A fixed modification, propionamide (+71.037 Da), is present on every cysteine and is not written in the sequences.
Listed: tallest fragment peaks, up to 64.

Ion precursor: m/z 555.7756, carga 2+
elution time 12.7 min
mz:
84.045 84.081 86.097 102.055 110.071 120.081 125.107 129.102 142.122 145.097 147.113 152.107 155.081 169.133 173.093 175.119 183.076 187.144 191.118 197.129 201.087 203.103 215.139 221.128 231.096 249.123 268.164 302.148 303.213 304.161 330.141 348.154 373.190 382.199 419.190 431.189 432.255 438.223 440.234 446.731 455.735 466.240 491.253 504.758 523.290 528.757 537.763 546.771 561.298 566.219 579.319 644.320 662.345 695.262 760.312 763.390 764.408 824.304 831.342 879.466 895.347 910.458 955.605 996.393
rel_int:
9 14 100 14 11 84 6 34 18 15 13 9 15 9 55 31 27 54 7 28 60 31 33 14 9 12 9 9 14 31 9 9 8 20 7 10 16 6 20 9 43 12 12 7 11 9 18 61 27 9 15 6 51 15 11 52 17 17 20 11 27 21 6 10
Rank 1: EAFTTEERK
Certainty: very strong, 99%
Modifications: none
Elemental formula: C47H75N13O18
Matched intensity: 54%
Cleavages seen: 8 of 8
Protein: 2-oxoadipate dehydrogenase complex component E1 (DHTKD1, A0A3Q1M6S6)
Organism: Bos taurus
Fragment assignments:
imm F: 120.08
prec-H2O++: 546.77
b2: 201.09
a2: 173.09
y6: 763.39
y5: 662.35
y7++: 455.74
y1-H2O: 129.10
int TT: 203.10
y4: 561.30
b2-H2O: 183.08
y7: 910.46
y6++: 382.20
y3: 432.26
imm K-NH3: 84.08
int FT-CO: 221.13
y2: 303.21
a1: 102.06
y1: 147.11
int FT: 249.12
y8++: 491.25
b4-H2O: 431.19
b3-H2O: 330.14
int TE: 231.10
y7-H2O++: 446.73
imm E-H2O: 84.05
b3: 348.15
y6-H2O++: 373.19
Probable co-eluting peptide: LTAEEM(ox)DER [z=2] - y1 175.12, b2 215.14, y2 304.16, y3 419.19, y4 566.22, y5 695.26, y6 824.30, y7 895.35, y8 996.39

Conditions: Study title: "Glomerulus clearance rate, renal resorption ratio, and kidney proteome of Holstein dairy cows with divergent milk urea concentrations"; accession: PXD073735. The sample was taken from Bos taurus. Experimental condition: strain: German Holstein; material: kidney cortex and medulla; medium: total mixed ration, 15% crude protein. Proteolytic enzyme: trypsin. Instrument | Q Exactive HF.